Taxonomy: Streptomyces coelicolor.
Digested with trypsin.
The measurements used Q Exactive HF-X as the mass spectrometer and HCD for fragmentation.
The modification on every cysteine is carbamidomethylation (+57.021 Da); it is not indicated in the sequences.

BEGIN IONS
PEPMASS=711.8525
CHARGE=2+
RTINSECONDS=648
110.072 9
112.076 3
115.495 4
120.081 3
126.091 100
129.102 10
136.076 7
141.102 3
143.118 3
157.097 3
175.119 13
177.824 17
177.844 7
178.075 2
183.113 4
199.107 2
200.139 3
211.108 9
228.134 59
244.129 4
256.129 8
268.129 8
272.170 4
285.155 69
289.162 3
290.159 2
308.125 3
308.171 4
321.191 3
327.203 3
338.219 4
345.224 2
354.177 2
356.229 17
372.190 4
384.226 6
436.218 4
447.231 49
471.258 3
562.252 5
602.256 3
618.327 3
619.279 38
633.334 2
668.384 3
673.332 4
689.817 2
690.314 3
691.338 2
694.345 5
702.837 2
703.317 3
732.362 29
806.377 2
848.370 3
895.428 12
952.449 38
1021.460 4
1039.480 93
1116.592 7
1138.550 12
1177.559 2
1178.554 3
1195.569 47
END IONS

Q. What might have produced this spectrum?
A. GK[Acetyl]GVSGYIGDGTNR, probability 0.99

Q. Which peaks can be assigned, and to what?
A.
126.091,immonium K(ac)-NH3
129.102,int(GV-CO)
136.076,immonium Y
143.118,immonium K(ac)
157.097,int(GV)
175.119,y(1)
200.139,a(2)
211.108,b(2)-NH3
228.134,b(2)
244.129,int(GVS)
268.129,b(3)-NH3
285.155,b(3)
289.162,y(2)
308.125,int(SGY)
327.203,int(K[Acetyl]GV)
356.229,a(4)
384.226,b(4)
447.231,y(4)
471.258,b(5)
562.252,y(5)
602.256,y(6)-NH3
619.279,y(6)
673.332,b(7)-H2O
691.338,b(7)
732.362,y(7)
895.428,y(8)
952.449,y(9)
1021.460,y(10)-H2O
1039.480,y(10)
1138.550,y(11)
1177.559,y(12)-H2O
1178.554,y(12)-H2O M+1
1195.569,y(12)

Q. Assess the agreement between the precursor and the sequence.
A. From the calculated m/z, 711.8522, an error of +0.4 ppm follows.

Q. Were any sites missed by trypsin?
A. No site was missed.